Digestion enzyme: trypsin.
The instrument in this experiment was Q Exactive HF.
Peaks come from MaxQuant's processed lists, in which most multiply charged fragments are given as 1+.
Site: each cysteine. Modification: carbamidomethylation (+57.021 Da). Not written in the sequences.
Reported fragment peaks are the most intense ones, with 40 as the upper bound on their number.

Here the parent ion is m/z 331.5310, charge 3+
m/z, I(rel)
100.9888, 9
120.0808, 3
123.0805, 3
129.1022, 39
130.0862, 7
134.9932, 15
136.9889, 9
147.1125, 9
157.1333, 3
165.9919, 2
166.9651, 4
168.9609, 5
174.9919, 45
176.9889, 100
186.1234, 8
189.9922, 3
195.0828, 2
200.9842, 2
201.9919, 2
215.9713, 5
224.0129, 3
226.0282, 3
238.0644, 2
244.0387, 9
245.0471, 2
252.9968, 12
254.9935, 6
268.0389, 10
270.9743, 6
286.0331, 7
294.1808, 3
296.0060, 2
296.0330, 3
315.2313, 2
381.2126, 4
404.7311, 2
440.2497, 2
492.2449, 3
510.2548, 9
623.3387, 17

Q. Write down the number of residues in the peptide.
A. Number of residues: 9.

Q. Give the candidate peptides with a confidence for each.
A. LAGKIESFK
Conf.: almost certain

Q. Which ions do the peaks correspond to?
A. y1-H2O = 129.1022, y5 = 623.3387, y1 = 147.1125, y4 = 510.2548, y1-NH3 = 130.0862, y3 = 381.2126, imm(F) = 120.0808, y4-H2O = 492.2449, a2 = 157.1333, y2 = 294.1808, y7++ = 404.7311, y8++ = 440.2497

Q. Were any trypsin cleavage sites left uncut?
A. The count is 1, after K4.

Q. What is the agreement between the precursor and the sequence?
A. That is an error of +0.9 ppm, since the calculated m/z is 331.5307.